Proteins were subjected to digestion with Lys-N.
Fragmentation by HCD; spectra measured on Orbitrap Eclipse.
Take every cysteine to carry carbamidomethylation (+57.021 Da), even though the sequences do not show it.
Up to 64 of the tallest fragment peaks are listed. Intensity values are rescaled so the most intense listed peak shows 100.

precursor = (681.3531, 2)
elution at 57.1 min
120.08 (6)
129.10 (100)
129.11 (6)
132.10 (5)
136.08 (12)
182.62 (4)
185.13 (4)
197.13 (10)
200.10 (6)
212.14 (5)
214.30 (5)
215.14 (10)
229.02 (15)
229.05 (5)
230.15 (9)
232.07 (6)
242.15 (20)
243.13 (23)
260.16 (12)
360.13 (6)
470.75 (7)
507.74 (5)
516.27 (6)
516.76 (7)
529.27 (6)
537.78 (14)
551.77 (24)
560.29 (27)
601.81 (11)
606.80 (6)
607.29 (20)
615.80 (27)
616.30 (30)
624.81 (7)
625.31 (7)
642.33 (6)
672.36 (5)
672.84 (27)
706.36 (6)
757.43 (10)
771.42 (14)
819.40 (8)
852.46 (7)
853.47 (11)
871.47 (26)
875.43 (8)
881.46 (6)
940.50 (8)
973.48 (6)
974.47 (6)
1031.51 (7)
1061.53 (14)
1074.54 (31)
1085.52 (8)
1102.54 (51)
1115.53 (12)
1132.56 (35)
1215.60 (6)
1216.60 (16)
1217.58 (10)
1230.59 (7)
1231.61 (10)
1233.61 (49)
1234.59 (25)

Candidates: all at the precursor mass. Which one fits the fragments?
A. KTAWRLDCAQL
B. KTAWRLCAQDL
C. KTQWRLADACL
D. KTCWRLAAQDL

KTAWRLDCAQL, choice A.

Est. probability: 0.99
Assignments:
ion	m/z
immonium R	129.11
y1	132.10
internal AQ	200.10
b2-H2O	212.14
b2	230.15
internal CA	232.07
y2-H2O	242.15
y2-NH3	243.13
y2	260.16
internal CAQ	360.13
b8-NH3++	507.74
b8++	516.27
b8++ isotope	516.76
b9++	551.77
b10-H2O++	606.80
b10-NH3++	607.29
b10++	615.80
b10++ isotope	616.30
precursor-H2O++	672.36
precursor-NH3++	672.84
b7-H2O	853.47
b7	871.47
y7	875.43
b8	1031.51
y8	1061.53
b9-NH3	1085.52
b9	1102.54
y9-NH3	1115.53
y9	1132.56
y10-H2O	1215.60
y10-NH3	1216.60
b10	1230.59
b10 isotope	1231.61
y10	1233.61